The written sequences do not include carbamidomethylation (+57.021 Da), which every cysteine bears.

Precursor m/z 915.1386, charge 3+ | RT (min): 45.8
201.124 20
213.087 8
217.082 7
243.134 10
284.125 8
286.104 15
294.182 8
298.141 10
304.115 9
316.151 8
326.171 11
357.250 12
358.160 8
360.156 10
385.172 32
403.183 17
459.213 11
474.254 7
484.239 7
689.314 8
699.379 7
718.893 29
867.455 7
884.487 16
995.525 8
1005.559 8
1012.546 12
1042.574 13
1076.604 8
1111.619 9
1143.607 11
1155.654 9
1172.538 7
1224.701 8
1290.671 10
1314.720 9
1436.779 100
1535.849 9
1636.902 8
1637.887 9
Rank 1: VTDSVTDLEFTVPDLVQGKEYLFK (0.99)
PTMs: none
Error: -2.3 ppm
Matched intensity: 75%
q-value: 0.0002
Residues the ladder does not order: V1-T2, V5-F10, P13-D14, G18-K19, E20-L22, F23-K24
Peak assignments: b2 at 201.124 | int. PD at 213.087 | int. TD at 217.082 | int. LE at 243.134 | int. TDS-H2O at 286.104 | y2 at 294.182 | b3-H2O at 298.141 | int. TDS at 304.115 | b3 at 316.151 | int. PDL at 326.171 | int. DLE at 358.160 | b4-H2O at 385.172 | b4 at 403.183 | int. TDLE at 459.213 | b5-H2O at 484.239 | y5 at 699.379 | y12 2+ at 718.893 | y7-NH3 at 867.455 | y7 at 884.487 | y8-NH3 at 995.525 | y8 at 1012.546 | y9 at 1111.619 | y10 at 1224.701 | y12 at 1436.779 | y13 at 1535.849 | y14 at 1636.902
Probable co-eluting peptide: GIIRPGTAFELLEAQAATGYVIDPIK (3+), giving y3 at 357.250 | y9 at 1005.559 | b10 at 1042.574 | y10 at 1076.604 | b11 at 1155.654

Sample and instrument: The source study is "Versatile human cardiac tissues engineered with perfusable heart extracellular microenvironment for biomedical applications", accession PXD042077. Species sampled: Sus scrofa domesticus. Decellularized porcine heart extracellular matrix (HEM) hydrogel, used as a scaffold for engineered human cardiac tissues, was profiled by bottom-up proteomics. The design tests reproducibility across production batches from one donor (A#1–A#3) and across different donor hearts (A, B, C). Conditions of this sample: material: decellularized heart extracellular matrix hydrogel. enzyme=trypsin. Instrument = Q Exactive HF; fragmentation = HCD.